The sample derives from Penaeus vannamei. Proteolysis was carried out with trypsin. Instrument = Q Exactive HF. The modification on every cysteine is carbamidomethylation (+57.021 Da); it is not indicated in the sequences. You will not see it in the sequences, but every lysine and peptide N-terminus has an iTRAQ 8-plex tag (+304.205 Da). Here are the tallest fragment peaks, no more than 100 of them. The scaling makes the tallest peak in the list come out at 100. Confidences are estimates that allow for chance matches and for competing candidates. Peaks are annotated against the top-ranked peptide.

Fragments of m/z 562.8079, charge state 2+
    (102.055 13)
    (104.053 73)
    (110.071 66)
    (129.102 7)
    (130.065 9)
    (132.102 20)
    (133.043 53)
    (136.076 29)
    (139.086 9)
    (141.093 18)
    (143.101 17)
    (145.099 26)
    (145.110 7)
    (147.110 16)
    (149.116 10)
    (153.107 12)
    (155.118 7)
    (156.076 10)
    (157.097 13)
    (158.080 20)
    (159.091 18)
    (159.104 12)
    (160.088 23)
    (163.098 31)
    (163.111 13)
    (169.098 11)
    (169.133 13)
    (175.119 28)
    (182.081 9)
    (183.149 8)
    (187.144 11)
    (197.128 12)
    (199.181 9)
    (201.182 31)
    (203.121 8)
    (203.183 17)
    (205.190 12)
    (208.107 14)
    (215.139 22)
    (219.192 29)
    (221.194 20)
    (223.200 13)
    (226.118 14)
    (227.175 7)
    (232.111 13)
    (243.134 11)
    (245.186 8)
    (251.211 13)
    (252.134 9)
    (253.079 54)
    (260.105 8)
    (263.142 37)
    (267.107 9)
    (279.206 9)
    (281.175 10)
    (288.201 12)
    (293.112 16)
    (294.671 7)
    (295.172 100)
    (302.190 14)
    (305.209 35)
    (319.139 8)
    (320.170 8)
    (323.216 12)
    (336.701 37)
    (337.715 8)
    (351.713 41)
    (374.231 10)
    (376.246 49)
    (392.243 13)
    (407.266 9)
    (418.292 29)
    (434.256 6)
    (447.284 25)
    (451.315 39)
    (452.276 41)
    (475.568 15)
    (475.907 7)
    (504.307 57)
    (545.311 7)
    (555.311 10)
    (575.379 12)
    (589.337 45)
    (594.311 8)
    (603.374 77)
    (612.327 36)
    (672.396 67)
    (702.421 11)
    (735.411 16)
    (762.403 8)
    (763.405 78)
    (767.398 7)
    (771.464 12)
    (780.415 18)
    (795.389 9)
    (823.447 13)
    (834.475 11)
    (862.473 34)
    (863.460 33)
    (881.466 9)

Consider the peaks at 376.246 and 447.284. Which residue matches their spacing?
The interval measures 71.038 and matches alanine (A), residue mass 71.037.

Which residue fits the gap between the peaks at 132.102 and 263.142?
Peak-to-peak difference 131.040; matches methionine (M), residue mass 131.040.

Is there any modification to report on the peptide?
Modifications to report: none.

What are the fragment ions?
104.05 -> imm. M, 132.10 -> y(1), 133.04 -> imm. C(cam), 263.14 -> y(2), 376.25 -> b(1), 447.28 -> b(2), 504.31 -> b(3), 575.38 -> a(4), 603.37 -> b(4), 735.41 -> a(5), 763.41 -> b(5), 834.48 -> a(6), 862.47 -> b(6)

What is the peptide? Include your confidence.
AAGVCVML (almost certain, 99%)

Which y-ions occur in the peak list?
y1 and y2.

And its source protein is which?
Importin beta1-1 (A0A3Q8R2U9), residues 348 to 355; number of other genes with the same peptide: 3.

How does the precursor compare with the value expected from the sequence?
Calculation gives m/z 562.8091, hence an error of -2.1 ppm.

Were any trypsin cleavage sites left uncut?
No missed sites.